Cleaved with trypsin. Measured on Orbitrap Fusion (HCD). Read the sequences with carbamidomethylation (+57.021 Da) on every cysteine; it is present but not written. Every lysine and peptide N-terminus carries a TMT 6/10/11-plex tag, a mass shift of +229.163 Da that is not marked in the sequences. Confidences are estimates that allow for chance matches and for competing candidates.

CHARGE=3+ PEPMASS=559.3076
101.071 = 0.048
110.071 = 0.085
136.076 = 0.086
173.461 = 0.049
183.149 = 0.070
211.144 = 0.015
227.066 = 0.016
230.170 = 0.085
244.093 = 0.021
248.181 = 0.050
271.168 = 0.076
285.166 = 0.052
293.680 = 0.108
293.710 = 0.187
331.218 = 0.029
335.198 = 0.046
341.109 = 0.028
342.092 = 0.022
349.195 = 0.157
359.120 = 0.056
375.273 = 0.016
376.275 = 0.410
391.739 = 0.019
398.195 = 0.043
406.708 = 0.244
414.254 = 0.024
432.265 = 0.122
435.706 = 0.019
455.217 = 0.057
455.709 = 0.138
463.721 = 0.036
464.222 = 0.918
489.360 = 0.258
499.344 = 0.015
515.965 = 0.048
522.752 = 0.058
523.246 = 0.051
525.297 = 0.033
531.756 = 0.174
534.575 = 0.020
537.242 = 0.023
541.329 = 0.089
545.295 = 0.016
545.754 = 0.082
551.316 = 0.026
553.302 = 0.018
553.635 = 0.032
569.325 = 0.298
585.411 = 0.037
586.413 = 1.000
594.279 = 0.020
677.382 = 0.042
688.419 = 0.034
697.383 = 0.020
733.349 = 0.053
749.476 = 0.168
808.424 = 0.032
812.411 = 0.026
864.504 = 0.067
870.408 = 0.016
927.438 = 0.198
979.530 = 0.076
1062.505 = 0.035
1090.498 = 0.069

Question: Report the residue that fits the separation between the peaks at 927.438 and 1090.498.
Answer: A residue mass of 163.063, that of tyrosine (Y), matches the observed gap of 163.060.

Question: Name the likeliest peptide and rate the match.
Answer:
- TTHQDDYPIK (prob. 0.99)

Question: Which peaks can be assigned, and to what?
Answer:
- 101.071: Imm-Q
- 110.071: Imm-H
- 136.076: Imm-Y
- 183.149: internal-PI-CO
- 211.144: internal-PI
- 230.170: whole tag
- 244.093: internal-QD
- 285.166: b3^2
- 293.710: y3^2
- 331.218: b1
- 349.195: b4^2
- 359.120: internal-QDD
- 376.275: y1
- 398.195: b5-NH3^2
- 406.708: b5^2
- 414.254: b2-H2O
- 432.265: b2
- 455.217: b6-H2O^2
- 455.709: b6-NH3^2
- 464.222: b6^2
- 489.360: y2
- 537.242: b7-NH3^2
- 541.329: a3
- 545.295: y7-H2O^2
- 545.754: b7^2
- 551.316: b3-H2O
- 553.302: prec-H2O^3
- 553.635: prec-NH3^3
- 569.325: b3
- 586.413: y3
- 594.279: b8^2
- 697.383: b4
- 749.476: y4
- 812.411: b5
- 864.504: y5
- 927.438: b6
- 979.530: y6
- 1062.505: a7
- 1090.498: b7
Likely interfering peptide: YVANMHGDETVGR (3+, m/z 559.95): b4 677.382, y7 733.349, b5 808.424, y8 870.408